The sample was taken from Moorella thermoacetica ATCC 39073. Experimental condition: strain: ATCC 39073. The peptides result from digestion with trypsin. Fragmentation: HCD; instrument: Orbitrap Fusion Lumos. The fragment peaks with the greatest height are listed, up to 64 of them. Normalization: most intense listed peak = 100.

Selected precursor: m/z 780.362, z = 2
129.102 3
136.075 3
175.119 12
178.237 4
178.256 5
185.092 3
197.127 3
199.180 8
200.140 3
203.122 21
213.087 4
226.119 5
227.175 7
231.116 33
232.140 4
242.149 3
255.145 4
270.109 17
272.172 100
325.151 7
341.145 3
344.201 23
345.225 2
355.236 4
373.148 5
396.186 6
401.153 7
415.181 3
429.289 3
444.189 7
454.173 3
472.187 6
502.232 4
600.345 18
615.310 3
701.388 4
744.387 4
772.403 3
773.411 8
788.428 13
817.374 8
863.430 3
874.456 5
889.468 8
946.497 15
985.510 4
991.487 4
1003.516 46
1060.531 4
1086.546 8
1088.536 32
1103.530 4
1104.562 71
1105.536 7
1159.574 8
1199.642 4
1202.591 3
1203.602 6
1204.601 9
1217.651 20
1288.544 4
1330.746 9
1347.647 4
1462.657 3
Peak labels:
175.119: y1
272.172: y2
863.430: y7
991.487: y8
1088.536: y9
1159.574: y10
1347.647: y12
1462.657: y13
213.087: b2
270.109: b3
401.153: b4
472.187: b5
1288.544: b12
255.145: y2-NH3
454.173: b5-H2O
185.092: a2
444.189: a5
502.232: internal PQFE
615.310: internal PQFEI
Candidate: PDGMAPQFEISDPR 99%
Modifications: none; Chemical formula: C67H102N18O23S; Calculated mass: 1558.7086 Da; Explained intensity: 34%; Neutral mass: 1558.709 Da; Residues the ladder does not order: F8-D12